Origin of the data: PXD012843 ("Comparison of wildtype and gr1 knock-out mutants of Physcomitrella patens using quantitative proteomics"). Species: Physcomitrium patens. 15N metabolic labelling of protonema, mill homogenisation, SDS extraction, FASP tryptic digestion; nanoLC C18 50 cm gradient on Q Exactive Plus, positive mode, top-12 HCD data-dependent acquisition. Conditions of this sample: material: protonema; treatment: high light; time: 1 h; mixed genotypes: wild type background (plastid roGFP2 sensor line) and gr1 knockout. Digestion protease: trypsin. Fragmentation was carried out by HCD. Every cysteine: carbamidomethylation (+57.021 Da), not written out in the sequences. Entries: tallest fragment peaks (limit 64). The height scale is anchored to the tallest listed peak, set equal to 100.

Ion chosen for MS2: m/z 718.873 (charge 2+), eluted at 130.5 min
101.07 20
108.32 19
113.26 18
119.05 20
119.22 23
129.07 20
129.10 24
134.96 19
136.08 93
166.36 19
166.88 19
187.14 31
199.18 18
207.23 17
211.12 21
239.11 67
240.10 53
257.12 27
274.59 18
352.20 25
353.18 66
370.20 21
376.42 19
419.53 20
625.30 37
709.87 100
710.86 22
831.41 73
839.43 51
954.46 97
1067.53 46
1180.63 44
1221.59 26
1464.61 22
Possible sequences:
1. QQLIDTLYGTER - 90%
Modifications: none | Share of listed intensity explained: 61% | Cleavages seen: 5 of 11 | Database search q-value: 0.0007 | Organism: Physcomitrium patens | Precursor neutral mass: 1435.731 Da
Fragment annotation:
101.07 20 a1
108.32 19 unassigned
113.26 18 unassigned
119.05 20 unassigned
119.22 23 unassigned
129.07 20 unassigned
129.10 24 unassigned
134.96 19 unassigned
136.08 93 immonium Y
166.36 19 unassigned
166.88 19 unassigned
187.14 31 unassigned
199.18 18 unassigned
207.23 17 unassigned
211.12 21 unassigned
239.11 67 b2-H2O
240.10 53 b2-NH3
257.12 27 b2
274.59 18 unassigned
352.20 25 b3-H2O
353.18 66 b3-NH3
370.20 21 b3
376.42 19 unassigned
419.53 20 unassigned
625.30 37 y5
709.87 100 parent-H2O 2+
710.86 22 unassigned
831.41 73 unassigned
839.43 51 y7
954.46 97 y8
1067.53 46 y9
1180.63 44 y10
1221.59 26 unassigned
1464.61 22 unassigned